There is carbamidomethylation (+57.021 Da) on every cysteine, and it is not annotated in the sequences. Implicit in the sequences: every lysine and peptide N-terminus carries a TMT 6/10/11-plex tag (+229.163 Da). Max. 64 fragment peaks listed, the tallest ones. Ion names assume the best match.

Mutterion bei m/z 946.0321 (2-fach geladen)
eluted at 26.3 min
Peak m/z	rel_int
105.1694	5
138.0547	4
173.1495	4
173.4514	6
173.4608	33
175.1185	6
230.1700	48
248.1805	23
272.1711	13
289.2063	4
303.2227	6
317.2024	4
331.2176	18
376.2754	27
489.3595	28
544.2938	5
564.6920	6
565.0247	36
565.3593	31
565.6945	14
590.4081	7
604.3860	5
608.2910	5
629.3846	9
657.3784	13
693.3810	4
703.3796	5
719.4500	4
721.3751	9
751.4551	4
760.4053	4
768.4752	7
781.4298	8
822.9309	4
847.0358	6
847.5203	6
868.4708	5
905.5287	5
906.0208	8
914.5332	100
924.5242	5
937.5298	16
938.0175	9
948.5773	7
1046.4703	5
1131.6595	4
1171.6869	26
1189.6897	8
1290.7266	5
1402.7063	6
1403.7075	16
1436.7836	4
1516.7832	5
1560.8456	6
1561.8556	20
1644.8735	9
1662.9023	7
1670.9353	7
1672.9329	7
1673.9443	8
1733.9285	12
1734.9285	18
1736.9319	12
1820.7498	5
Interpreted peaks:
376.2754 → y1
489.3595 → y2
604.3860 → y3
751.4551 → y4
1131.6595 → y8
1560.8456 → y13
331.2176 → b1
703.3796 → b5
760.4053 → b6
1402.7063 → b12
303.2227 → a1
230.1700 → whole tag
Sequences that fit:
* TPSSTGPSPVFDIK (99%)
PTMs: only the fixed ones; Formula: C80[13C]8H141N17[15N]2O26; Theoretical neutral mass: 1890.0504 Da; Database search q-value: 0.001; Protein: Receptor-type tyrosine-protein phosphatase eta (PTPRJ, Q12913); Protein positions: 113-126; Protein's organism: Homo sapiens; Observed mass: 1890.050 Da

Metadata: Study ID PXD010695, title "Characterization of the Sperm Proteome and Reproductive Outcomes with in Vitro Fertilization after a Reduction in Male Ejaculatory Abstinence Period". Material from Homo sapiens was analysed. The sample: material: sperm from semen; clinical group: normal. Proteins were subjected to digestion with trypsin. Run on Orbitrap Fusion, fragmented with HCD.